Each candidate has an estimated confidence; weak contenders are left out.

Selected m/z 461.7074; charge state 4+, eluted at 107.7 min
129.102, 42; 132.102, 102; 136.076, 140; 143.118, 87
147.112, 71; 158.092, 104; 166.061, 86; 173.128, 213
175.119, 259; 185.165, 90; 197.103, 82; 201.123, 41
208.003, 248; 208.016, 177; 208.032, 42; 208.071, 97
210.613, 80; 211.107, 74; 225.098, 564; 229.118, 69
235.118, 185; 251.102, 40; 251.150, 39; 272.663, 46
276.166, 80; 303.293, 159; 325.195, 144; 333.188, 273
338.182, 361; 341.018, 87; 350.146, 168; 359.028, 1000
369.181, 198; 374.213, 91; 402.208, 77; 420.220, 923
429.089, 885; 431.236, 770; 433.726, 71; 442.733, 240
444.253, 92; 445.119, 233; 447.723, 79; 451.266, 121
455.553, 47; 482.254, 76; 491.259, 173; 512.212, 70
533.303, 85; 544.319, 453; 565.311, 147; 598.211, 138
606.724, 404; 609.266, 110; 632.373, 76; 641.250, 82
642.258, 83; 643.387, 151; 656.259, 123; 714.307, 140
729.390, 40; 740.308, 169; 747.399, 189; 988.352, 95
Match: SHLLNC(mmts)C(mmts)PHDVLSGTR
Match probability: 99%
Mods: methylthio (MMTS) blocking on C6 and methylthio (MMTS) blocking on C7 | Matched intensity: 46% | Bonds covered: 14 of 15 | Protein: Putative RNA-binding protein Luc7-like 2 (Luc7l2, Q7TNC4)
Marked peaks:
ion	m/z
y4	420.220
b2	225.098
b10^2+	606.724
b3	338.182
y3	333.188
y1	175.119
y8^2+	442.733
internal-LS-CO	173.128
y7	747.399
internal-PH	235.118
y9^2+	491.259
internal-PHD	350.146
b5	565.311
b6	714.307
b10-NH3^2+	598.211
b11^2+	656.259
b4	451.266
y1-NH3	158.092
y5	533.303
a2	197.103
y4^2+	210.613
y2	276.166
y4-H2O	402.208
y6	632.373
y9-H2O^2+	482.254
y8-H2O^2+	433.726
internal-LS	201.123
y7-H2O	729.390
internal-HL	251.150

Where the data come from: Sample from Mus musculus. Conditions of this sample: strain: TSGFP trophoblast stem cell line; material: trophoblast stem cells; genotype: Tbl1x-3xFlag overexpression; treatment: PD0325901; dose: 3 µM; extract: anti-FLAG co-immunoprecipitation of nuclear extract, on-bead digest; method: Q Exactive HF. Cleavage enzyme: trypsin. Fragmentation: HCD.